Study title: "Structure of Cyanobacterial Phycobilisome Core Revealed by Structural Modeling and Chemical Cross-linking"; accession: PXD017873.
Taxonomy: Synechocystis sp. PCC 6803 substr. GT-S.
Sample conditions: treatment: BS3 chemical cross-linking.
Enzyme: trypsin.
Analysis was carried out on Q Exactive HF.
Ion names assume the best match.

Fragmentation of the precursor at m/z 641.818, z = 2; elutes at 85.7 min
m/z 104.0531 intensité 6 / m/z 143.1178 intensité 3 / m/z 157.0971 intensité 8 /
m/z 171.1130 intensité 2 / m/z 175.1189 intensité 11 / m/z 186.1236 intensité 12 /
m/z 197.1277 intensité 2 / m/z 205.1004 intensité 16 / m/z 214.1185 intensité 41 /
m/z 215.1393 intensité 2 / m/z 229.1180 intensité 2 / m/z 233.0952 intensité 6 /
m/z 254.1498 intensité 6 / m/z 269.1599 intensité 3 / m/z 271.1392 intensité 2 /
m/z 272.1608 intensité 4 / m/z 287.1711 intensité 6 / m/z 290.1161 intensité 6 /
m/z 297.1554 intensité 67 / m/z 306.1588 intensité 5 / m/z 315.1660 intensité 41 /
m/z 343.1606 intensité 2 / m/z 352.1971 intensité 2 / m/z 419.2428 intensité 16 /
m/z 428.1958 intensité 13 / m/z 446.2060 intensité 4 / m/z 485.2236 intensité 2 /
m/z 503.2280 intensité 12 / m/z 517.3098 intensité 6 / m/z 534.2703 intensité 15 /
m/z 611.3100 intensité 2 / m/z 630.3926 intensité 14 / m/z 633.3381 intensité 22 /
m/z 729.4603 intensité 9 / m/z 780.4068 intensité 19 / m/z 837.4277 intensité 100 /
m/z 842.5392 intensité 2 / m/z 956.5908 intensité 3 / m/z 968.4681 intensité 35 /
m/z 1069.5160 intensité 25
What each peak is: 175.1189 -> y1 +R, 306.1588 -> y2 +M, 419.2428 -> y3 +L, 534.2703 -> y4 +D, 633.3381 -> y5 +V, 780.4068 -> y6 +F, 837.4277 -> y7 +G, 968.4681 -> y8 +M, 1069.5160 -> y9 +T, 214.1185 -> b2 +[+43.0058]-GI, 315.1660 -> b3 +T, 446.2060 -> b4 +M, 503.2280 -> b5 +G, 297.1554 -> b3-H2O, 428.1958 -> b4-H2O, 186.1236 -> a2, 287.1711 -> a3, 197.1277 -> int IT-H2O, 205.1004 -> int TM-CO, 215.1393 -> int IT, 229.1180 -> int DL, 233.0952 -> int TM, 290.1161 -> int TMG, 104.0531 -> immonium M
Interpretation: [+43.0058]-GITMGFVDLMR
Conf.: high
Other possibilities: none found
Modified residues: carbamylation on the N-terminus; Calculated mass: 1281.6210 Da; Residues the ladder does not order: G1-I2